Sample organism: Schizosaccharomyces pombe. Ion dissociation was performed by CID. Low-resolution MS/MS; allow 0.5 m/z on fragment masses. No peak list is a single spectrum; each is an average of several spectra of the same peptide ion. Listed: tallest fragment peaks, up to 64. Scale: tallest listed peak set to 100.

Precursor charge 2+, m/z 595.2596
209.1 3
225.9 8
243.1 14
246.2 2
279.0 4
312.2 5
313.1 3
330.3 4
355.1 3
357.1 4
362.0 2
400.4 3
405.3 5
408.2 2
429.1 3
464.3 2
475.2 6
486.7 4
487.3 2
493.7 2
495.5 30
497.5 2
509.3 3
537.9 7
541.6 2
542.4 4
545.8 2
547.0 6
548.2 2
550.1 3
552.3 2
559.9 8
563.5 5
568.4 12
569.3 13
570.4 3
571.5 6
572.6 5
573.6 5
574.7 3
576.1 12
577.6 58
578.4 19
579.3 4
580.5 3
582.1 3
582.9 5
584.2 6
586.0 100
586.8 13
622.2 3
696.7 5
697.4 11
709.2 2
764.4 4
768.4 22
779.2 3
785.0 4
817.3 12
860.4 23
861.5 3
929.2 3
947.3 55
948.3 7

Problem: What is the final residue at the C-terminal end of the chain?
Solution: Arginine, symbol R.

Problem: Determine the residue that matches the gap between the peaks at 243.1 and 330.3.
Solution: The difference is 87.2, which corresponds to serine (S), residue mass 87.0.

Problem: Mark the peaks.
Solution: 243.1 -> b2; 312.2 -> b3-H2O; 330.3 -> b3; 405.3 -> y3; 475.2 -> b4-H2O; 568.4 -> y4; 586.0 -> p-H2O^2+; 622.2 -> b5; 697.4 -> y5; 768.4 -> b6-NH3; 860.4 -> y6; 861.5 -> y6 13C; 947.3 -> y7; 948.3 -> y7 13C

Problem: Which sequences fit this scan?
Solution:
#1 NQSYEYTER (very high, 99%)

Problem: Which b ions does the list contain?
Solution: b2, b3 and b5.

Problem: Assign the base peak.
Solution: Peak at m/z 586.0, assigned p-H2O^2+: the whole peptide after loss of water.

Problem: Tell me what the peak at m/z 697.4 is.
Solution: m/z 697.4 = y5; the last 5 residues (EYTER), charge 1+.